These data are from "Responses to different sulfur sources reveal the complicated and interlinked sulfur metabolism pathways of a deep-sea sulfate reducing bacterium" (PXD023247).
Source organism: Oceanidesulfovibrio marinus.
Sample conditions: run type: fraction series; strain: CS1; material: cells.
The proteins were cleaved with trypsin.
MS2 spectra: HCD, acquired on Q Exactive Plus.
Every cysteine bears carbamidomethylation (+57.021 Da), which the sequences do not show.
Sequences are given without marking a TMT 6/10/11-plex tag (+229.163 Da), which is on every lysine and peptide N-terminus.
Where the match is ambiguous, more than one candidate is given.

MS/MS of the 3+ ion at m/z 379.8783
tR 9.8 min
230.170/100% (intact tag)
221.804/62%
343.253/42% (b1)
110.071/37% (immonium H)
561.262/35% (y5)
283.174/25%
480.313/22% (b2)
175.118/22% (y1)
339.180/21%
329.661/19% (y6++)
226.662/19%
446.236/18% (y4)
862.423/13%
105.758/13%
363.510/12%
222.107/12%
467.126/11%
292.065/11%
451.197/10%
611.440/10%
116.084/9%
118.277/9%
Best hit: LHPDEAAR
Assignment confidence: 0.99
Formula: C46[13C]4H81N14[15N]O15
Theoretical neutral mass: 1136.6141 Da
Mass error: -0.9 ppm
Intensity explained: 55%
Backbone bonds with an ion: 5 of 7
Residues the ladder does not order: E5-A7